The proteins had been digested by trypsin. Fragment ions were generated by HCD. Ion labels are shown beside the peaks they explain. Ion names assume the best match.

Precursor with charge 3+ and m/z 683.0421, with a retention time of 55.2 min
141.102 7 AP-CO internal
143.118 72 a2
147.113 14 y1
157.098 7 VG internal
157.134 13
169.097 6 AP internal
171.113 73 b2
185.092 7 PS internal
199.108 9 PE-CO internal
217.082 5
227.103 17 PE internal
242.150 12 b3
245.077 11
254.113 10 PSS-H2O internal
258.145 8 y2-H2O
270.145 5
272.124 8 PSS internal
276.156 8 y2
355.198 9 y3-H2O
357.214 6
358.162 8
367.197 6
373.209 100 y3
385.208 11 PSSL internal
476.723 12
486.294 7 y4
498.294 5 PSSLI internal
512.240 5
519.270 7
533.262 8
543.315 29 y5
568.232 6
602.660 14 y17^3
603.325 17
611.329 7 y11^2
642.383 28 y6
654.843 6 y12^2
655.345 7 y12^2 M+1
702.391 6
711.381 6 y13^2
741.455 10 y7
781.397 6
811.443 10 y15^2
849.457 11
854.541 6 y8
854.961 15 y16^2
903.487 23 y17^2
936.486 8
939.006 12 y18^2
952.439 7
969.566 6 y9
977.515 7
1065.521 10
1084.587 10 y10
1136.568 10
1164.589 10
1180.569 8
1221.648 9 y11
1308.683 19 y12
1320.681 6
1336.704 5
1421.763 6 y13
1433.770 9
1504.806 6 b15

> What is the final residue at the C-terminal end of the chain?
K = lysine.

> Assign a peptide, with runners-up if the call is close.
AVAPSSLISHDDLVVGLPEK, 0.99